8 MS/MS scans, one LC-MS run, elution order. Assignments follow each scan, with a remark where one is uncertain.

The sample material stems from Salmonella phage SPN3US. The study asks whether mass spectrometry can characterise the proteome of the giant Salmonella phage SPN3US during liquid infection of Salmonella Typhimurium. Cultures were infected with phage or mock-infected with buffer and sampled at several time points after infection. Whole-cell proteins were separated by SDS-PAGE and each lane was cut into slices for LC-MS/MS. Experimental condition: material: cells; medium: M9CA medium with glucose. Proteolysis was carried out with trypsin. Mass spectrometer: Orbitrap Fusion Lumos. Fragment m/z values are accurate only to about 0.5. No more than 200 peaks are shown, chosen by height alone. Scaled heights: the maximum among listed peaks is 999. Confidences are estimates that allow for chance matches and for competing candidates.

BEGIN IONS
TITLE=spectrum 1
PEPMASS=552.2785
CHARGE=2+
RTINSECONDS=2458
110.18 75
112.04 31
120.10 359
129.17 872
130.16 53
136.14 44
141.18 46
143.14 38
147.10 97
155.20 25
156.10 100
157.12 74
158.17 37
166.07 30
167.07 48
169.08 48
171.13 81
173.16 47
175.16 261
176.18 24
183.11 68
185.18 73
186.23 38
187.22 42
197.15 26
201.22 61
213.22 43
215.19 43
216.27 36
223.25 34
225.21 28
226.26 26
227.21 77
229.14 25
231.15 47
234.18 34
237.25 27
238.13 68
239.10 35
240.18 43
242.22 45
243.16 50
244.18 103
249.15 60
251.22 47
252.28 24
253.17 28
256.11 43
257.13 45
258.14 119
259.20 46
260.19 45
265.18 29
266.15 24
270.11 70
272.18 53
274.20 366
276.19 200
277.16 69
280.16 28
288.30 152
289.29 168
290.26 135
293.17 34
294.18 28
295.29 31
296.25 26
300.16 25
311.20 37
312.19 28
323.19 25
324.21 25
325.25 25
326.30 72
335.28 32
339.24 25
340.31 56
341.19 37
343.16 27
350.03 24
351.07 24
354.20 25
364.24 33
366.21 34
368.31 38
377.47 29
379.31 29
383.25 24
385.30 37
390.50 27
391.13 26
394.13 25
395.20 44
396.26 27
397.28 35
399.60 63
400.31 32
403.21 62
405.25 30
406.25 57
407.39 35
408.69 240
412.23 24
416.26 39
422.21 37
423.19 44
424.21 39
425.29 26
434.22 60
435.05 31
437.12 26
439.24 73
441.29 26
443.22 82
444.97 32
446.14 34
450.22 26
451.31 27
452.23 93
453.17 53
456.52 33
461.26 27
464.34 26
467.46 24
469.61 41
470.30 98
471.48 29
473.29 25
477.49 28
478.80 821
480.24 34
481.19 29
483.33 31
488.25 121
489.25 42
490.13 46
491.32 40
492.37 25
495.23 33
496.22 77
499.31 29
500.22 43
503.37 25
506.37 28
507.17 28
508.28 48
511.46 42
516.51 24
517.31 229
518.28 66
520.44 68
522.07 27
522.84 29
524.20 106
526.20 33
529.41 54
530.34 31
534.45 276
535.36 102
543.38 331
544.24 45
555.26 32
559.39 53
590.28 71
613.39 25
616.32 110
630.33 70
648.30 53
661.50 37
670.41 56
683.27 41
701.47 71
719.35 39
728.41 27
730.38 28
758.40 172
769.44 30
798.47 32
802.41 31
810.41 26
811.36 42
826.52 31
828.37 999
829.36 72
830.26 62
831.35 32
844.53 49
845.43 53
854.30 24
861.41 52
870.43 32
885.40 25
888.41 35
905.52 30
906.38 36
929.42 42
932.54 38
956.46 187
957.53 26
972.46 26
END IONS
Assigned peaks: 828.37 y7, 478.80 y8 2+, 274.20 y2, 543.38 p-H2O 2+, 175.16 y1, 517.31 y4, 276.19 b2, 956.46 y8, 488.25 b4, 258.14 b2-H2O, 616.32 y5, 829.36 y7 13C, 518.28 y4 13C, 403.21 y3, 929.42 b8, 489.25 b4 13C, 957.53 y8 13C
Best candidate: FKD(-h2o)DVNEVR - 55% / FKDD(-h2o)VNEVR - 35%

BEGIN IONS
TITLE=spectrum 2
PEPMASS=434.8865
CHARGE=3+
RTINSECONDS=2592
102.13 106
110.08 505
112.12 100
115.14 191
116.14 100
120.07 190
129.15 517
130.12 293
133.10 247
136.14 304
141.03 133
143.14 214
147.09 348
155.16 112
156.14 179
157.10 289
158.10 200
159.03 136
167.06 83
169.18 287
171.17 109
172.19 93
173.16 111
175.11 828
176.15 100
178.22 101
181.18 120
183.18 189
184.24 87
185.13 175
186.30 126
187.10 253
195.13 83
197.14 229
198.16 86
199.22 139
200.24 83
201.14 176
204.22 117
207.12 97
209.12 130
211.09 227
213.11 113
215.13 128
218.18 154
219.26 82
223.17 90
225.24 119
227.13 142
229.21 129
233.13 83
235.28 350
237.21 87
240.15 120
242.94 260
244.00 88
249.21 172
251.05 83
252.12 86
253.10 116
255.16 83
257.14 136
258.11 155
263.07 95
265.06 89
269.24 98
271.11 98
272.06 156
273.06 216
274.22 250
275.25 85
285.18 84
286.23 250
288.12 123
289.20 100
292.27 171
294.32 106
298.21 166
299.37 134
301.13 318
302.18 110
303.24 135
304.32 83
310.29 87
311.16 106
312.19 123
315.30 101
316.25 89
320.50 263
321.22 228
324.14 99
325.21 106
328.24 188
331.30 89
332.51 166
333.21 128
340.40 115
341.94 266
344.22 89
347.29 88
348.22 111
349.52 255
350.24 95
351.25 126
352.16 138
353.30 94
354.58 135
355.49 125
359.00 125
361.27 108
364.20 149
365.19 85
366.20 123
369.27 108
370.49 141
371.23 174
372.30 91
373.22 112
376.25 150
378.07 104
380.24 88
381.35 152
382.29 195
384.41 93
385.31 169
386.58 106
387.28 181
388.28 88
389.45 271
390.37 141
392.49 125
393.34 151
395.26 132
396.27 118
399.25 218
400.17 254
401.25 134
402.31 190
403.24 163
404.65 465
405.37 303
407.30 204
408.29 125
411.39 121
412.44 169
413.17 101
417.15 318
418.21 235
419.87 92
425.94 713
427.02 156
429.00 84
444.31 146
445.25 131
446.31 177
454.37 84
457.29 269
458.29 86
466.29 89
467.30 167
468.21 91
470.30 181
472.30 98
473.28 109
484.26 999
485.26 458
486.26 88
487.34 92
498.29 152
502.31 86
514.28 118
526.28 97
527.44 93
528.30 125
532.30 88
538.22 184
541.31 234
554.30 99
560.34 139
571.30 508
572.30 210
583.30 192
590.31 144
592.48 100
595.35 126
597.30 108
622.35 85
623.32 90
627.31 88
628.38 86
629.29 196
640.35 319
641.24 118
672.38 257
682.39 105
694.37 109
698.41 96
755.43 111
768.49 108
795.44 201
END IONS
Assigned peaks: 484.26 y4, 175.11 y1, 571.30 b5 or y5, 110.08 H immonium, 301.13 b2, 136.14 Y immonium, 400.17 b3, 274.22 y2, 387.28 y3, 366.20 y6 2+ or b6 2+
Best candidate: HYVGNC(cam)SPLVR via the M+1 peak - 99%

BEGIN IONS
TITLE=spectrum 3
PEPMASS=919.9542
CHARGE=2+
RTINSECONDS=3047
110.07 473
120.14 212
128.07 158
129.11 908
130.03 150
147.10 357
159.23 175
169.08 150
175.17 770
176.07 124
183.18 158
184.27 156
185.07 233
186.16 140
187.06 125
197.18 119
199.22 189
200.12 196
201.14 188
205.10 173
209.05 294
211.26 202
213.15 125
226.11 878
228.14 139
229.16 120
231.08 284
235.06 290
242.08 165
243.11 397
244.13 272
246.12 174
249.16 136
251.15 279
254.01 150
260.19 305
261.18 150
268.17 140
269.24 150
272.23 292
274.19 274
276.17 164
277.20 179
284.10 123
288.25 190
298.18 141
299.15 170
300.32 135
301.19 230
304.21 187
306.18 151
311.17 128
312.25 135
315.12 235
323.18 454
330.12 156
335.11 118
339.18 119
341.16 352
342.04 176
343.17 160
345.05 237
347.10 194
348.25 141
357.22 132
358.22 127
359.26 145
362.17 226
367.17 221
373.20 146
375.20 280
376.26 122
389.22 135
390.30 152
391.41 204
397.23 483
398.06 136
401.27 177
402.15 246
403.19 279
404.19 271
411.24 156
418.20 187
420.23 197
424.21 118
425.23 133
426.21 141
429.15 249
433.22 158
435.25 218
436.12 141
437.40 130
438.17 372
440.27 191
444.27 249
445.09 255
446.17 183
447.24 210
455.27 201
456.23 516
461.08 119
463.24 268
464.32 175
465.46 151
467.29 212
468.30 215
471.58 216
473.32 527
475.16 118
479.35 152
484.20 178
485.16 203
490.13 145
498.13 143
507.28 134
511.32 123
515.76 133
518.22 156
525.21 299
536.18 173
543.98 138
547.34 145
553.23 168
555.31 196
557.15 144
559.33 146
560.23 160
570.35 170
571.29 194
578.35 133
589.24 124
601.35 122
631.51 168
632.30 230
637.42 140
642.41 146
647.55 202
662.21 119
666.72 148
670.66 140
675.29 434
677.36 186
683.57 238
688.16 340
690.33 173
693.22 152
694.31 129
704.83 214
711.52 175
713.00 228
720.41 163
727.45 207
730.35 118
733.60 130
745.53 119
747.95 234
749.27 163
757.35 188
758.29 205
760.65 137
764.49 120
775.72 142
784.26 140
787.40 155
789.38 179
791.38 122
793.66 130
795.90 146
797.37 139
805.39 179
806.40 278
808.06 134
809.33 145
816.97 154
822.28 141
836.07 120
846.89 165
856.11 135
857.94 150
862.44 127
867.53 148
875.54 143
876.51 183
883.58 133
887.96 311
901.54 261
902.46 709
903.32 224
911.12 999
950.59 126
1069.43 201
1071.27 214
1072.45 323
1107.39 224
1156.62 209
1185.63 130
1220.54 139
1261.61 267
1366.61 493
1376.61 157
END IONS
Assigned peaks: 911.12 p-H2O 2+, 129.11 y1-H2O, 473.32 b4, 456.23 b4-NH3, 1366.61 y11, 397.23 y3, 110.07 H immonium, 243.11 y2-NH3, 147.10 y1, 260.19 y2, 525.21 y4, 231.08 b2, 345.05 b3, 1156.62 y9, 553.23 b5-NH3, 398.06 y3 13C, 507.28 y4-H2O
Best candidate: N(deam)DNKPLSQETWQHLK - 80% / NDN(deam)KPLSQETWQHLK - 15%

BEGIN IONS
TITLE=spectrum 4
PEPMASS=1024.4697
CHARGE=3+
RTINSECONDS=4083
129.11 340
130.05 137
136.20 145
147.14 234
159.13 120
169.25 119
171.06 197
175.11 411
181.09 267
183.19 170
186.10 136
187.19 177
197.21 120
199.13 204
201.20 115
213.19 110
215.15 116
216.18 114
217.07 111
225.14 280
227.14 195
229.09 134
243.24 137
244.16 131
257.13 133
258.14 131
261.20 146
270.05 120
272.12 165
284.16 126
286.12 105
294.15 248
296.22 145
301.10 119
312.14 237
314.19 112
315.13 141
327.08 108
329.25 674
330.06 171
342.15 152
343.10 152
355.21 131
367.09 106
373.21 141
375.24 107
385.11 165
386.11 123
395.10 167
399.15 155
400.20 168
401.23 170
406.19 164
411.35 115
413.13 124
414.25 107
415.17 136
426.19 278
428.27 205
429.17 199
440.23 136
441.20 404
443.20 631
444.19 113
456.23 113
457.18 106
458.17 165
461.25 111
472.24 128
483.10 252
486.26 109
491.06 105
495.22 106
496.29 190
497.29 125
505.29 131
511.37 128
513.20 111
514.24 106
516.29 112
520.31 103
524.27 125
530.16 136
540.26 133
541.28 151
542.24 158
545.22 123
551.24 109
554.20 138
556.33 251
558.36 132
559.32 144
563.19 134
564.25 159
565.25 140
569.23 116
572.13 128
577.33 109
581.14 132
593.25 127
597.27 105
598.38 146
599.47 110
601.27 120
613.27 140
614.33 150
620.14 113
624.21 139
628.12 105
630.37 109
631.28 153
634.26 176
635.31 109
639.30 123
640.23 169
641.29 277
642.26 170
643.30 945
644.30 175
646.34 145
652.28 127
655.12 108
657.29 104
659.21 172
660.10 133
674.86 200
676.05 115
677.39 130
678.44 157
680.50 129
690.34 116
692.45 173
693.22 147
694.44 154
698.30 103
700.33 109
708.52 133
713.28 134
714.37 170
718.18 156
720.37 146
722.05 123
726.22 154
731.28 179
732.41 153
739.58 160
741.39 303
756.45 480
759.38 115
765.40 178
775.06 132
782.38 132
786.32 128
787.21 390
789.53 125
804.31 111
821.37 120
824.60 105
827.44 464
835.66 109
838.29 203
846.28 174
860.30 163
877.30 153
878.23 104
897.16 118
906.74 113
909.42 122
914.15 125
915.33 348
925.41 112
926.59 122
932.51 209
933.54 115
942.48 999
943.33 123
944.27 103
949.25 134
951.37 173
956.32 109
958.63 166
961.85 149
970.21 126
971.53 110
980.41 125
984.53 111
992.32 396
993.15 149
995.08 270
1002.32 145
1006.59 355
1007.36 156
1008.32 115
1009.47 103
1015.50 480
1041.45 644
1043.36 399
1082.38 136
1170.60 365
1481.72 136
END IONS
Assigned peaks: 942.48 y9, 643.30 y6, 329.25 y3, 1041.45 y10, 443.20 y4, 756.45 y7, 1015.50 y20 2+, 827.44 y8, 175.11 y1, 1043.36 b8, 787.21 b6, 1170.60 y11, 915.33 b7, 741.39 y14 2+, 225.14 b2, 556.33 y5, 644.30 y6 13C, 951.37 b17 2+, 659.21 b5, 530.16 b4, 415.17 a3, 1481.72 y14, 943.33 y9 13C, 444.19 y4 13C, 971.53 y19 2+
Best candidate: SHW(diox)SEQQQSSDNGSPTLEVDALSLNPGR - 85%

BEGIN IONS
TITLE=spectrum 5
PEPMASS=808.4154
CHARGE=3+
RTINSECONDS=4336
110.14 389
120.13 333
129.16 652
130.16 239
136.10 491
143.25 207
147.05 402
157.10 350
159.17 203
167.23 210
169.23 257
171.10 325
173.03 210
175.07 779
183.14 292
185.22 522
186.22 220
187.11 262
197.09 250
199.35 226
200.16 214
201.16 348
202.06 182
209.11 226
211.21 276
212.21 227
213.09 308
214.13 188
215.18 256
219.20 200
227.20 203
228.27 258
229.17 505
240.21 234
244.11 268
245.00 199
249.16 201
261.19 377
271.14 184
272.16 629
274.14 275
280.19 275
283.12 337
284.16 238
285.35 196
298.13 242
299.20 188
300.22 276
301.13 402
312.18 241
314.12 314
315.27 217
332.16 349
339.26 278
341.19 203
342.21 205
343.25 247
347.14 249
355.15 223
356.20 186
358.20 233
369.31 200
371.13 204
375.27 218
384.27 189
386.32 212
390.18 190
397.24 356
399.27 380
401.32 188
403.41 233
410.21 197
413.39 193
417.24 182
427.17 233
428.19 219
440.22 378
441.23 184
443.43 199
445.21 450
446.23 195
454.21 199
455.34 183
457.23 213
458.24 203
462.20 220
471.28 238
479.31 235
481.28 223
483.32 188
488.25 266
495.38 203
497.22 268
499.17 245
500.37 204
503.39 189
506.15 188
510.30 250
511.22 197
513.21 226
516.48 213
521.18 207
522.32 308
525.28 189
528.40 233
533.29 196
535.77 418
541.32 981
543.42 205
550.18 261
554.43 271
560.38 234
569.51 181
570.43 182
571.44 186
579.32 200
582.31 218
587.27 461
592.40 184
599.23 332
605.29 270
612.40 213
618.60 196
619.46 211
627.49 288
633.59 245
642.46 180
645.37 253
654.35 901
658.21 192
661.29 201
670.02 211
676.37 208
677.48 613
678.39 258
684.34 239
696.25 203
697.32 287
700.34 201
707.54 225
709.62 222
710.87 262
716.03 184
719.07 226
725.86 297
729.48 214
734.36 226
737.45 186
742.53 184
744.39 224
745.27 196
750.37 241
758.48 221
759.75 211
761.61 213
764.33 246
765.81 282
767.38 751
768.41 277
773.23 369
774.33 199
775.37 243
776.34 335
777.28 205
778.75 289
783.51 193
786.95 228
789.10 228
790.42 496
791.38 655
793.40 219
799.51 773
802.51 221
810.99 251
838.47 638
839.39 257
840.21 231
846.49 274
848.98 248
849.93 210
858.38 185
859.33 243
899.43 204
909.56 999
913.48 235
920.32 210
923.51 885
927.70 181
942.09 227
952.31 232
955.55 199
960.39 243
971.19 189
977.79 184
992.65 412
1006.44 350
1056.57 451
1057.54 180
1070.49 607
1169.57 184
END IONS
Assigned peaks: 909.56 y8, 541.32 y4, 654.35 y5, 175.07 y1, 799.51 y14 2+, 767.38 y6, 838.47 y7, 677.48 y12 2+, 1070.49 b9, 229.17 b2, 1056.57 y9, 535.77 b9 2+, 992.65 b18 2+, 110.14 H immonium, 440.22 y3, 157.10 y1-H2O, 1006.44 y17 2+, 201.16 a2, 314.12 a3, 768.41 y6 13C, 550.18 b5, 839.39 y7 13C, 312.18 y2, 684.34 b12 2+, 942.09 b17 2+, 793.40 b14 2+, 342.21 b3, 1169.57 y10, 1057.54 y9 13C
Best candidate: NNIAHM(diox)LIMPSLM(ox)AAIITQHR - 65% / NNIAHMLIM(diox)PSLM(ox)AAIITQHR - 20%

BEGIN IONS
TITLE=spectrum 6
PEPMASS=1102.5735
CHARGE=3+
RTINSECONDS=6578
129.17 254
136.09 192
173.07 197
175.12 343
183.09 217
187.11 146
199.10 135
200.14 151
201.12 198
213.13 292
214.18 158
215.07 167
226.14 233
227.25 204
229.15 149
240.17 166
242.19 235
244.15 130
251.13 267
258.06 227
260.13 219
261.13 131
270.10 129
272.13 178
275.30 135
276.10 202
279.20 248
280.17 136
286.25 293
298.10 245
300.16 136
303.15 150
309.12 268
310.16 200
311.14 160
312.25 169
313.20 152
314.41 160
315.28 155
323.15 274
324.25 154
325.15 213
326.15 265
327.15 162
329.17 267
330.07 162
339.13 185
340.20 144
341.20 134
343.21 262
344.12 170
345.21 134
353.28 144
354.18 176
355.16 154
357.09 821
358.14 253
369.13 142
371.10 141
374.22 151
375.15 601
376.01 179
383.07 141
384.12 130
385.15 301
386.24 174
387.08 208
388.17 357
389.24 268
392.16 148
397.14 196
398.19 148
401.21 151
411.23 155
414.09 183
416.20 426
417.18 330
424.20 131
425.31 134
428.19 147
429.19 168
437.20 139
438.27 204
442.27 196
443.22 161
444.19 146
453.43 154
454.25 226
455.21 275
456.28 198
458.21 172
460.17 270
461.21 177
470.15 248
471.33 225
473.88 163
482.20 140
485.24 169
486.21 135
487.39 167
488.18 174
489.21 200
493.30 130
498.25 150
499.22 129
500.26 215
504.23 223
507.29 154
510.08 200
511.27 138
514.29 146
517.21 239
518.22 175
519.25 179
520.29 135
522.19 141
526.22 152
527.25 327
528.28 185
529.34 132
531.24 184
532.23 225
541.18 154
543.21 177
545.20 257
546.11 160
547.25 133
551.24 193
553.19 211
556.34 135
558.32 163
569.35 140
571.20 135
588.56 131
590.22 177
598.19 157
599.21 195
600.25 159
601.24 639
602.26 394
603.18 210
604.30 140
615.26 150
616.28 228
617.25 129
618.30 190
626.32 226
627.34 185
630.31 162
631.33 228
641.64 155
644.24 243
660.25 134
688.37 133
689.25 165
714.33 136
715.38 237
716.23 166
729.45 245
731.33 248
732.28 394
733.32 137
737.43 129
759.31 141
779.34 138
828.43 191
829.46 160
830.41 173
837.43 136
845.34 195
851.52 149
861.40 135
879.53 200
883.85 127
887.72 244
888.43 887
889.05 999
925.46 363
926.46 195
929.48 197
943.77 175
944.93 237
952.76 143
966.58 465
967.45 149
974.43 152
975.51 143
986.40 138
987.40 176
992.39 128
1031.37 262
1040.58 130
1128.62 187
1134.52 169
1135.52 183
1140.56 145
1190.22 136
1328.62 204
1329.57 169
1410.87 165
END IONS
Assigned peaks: 888.43 y16 2+ or y25 3+, 357.09 b4-H2O, 375.15 b4, 416.20 y3, 602.26 y5, 925.46 y8, 175.12 y1, 527.25 b6-H2O, 545.20 b6, 358.14 b4-H2O 13C, 470.15 b5-H2O, 644.24 b7, 715.38 y6, 260.13 b3, 173.07 b2, 926.46 y8 13C, 828.43 y7, 531.24 y4, 376.01 b4 13C, 488.18 b5, 303.15 y2
Best candidate: N(deam)GSDLGVADVVFAGVEPPKLDANNPIIADLQR - 30%

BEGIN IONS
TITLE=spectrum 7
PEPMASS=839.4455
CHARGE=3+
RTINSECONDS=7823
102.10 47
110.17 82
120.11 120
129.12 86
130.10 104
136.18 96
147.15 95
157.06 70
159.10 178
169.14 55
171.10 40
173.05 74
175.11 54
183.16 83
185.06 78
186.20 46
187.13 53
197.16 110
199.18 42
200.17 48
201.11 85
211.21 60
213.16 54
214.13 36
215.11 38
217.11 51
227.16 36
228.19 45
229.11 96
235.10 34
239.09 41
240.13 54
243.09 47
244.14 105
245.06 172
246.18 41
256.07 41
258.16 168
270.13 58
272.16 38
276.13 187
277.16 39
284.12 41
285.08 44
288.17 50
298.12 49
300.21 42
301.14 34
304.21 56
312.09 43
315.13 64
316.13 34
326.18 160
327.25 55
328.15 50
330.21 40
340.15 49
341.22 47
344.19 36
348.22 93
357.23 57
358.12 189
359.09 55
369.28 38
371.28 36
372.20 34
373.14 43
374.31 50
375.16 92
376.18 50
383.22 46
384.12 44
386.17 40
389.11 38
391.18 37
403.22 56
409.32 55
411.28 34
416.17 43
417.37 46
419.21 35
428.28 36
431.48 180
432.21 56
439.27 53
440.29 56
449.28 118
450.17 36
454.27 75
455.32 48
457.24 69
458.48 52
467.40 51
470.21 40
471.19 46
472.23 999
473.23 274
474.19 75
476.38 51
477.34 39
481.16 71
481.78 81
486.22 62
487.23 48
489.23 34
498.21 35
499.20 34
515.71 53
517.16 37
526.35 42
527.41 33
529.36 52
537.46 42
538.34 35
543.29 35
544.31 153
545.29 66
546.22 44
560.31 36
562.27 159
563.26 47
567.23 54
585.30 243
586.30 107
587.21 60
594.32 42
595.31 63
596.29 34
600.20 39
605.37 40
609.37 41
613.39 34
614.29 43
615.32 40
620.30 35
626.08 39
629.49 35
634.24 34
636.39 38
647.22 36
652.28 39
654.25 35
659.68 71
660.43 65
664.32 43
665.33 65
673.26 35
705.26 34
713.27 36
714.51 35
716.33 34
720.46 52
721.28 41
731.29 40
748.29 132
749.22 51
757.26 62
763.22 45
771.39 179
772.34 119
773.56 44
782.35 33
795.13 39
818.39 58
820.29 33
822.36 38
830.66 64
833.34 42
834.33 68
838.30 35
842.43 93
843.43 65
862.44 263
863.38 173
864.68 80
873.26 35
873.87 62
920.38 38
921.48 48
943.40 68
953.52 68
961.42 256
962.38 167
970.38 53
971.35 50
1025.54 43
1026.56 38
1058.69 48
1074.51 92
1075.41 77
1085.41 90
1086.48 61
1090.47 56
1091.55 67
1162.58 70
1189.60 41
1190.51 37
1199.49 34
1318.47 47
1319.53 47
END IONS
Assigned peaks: 472.23 y4, 473.23 y4 13C, 862.44 b7, 961.42 b8, 585.30 y5, 358.12 y3-NH3, 276.13 y2, 771.39 y6, 159.10 W immonium, 863.38 b7 13C, 258.16 y2-H2O, 962.38 b8 13C, 562.27 b5, 544.31 b5-H2O, 748.29 b6, 449.28 b4, 586.30 y5 13C, 147.15 y1, 842.43 y7, 348.22 b3, 1074.51 b9, 375.16 y3, 1085.41 y9 or y18 2+, 129.12 y1-H2O, 183.16 a2, 110.17 H immonium, 1075.41 b9 13C, 545.29 b5-H2O 13C, 359.09 y3-NH3 13C, 749.22 b6 13C, 563.26 b5 13C, 1189.60 b10, 1190.51 b10 13C, 450.17 b4 13C
Best candidate: (+26)-AIHTLWNVLDELDQAWLPVEK - 85%

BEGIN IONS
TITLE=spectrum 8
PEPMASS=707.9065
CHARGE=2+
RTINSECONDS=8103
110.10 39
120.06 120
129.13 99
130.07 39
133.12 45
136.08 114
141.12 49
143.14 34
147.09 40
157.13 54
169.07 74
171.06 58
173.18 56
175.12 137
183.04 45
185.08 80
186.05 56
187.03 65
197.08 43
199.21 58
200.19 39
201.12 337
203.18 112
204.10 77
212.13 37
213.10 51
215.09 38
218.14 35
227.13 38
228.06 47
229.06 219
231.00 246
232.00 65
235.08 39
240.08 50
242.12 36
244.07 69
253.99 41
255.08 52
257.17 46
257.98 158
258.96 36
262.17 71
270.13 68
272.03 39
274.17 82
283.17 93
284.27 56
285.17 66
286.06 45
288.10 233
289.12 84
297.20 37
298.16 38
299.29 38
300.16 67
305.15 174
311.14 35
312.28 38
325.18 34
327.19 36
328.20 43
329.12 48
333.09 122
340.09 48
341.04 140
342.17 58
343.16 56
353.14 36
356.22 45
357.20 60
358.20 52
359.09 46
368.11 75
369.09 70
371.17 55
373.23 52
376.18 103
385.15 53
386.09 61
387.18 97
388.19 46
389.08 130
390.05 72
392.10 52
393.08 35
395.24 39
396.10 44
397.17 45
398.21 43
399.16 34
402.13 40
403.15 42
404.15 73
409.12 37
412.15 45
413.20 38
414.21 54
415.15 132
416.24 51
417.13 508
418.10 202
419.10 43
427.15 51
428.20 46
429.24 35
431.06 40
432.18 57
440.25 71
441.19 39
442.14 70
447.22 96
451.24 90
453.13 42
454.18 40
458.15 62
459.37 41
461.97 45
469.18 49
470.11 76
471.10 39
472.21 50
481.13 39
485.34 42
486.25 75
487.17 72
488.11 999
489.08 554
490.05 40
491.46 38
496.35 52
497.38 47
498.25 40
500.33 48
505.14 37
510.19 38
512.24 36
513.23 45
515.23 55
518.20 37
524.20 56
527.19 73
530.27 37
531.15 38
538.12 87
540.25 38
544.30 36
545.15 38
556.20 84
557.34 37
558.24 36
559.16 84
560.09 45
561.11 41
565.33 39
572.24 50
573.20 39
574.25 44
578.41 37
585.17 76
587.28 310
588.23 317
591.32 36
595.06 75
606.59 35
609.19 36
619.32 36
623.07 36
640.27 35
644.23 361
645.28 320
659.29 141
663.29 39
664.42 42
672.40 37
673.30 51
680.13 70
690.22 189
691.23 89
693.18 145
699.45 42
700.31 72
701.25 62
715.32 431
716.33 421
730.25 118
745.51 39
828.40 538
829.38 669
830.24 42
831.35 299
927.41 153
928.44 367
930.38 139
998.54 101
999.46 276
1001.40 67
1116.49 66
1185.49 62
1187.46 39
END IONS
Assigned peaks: 488.11 b5, 828.40 y8, 417.13 b4, 715.32 y7, 644.23 y6, 587.28 y5 or b6, 231.00 b2, 288.10 b3, 418.10 b4 13C, 927.41 y9, 175.12 y1, 389.08 a4, 120.06 F immonium, 203.18 a2, 998.54 y10, 387.18 y3, 559.16 a6, 274.17 y2, 470.11 b5-H2O, 700.31 b7, 213.10 b2-H2O, 500.33 y4
Best candidate: (+26)-FGGEAVLAGSIIVR - 85%